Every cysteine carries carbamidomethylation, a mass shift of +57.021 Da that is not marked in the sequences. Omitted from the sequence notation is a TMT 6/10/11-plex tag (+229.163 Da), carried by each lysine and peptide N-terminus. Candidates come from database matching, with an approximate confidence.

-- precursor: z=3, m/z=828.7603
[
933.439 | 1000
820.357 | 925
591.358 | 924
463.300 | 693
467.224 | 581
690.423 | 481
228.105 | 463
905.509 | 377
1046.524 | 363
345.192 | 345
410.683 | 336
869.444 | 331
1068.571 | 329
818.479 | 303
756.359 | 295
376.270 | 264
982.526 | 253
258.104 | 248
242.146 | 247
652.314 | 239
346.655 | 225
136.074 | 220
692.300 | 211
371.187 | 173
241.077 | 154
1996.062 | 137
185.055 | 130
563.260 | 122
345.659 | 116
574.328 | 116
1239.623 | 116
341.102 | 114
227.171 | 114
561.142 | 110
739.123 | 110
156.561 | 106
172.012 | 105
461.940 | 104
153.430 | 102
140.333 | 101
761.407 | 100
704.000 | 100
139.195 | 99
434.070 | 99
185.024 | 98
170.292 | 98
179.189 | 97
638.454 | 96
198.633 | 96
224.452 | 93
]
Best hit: N[Deamidated]M[Oxidation]AEQIIQEIYSQVQSK 99%
Precursor error: -15.8 ppm
Bonds covered: 13 of 16
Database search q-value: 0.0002
From protein: Transketolase (Tkt, P40142)
Residues: 265-281
Taxon: Mus musculus
Precursor neutral mass: 2483.259 Da
Matched peaks: 376.270 y1, 463.300 y2, 591.358 y3, 690.423 y4, 818.479 y5, 905.509 y6, 1068.571 y7, 345.192 b1, 563.260 b3, 692.300 b4, 820.357 b5, 933.439 b6, 1046.524 b7, 574.328 y3-17, 756.359 b5-64, 869.444 b6-64, 982.526 b7-64, 1239.623 b9-64, 227.171 int. II, 242.146 int. QI, 258.104 int. EQ, 371.187 int. EQI, 136.074 imm Y

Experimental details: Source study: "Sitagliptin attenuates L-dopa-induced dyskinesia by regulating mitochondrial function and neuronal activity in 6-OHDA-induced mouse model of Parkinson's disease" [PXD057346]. Sampled organism(s): Mus musculus. Sample details: run type: fraction series; material: striatum; mixed conditions: vehicle + L-dopa and sitagliptin + L-dopa; fraction: fraction 05. The digest was prepared with trypsin. Acquisition details: instrument Orbitrap Exploris 240, fragmentation HCD.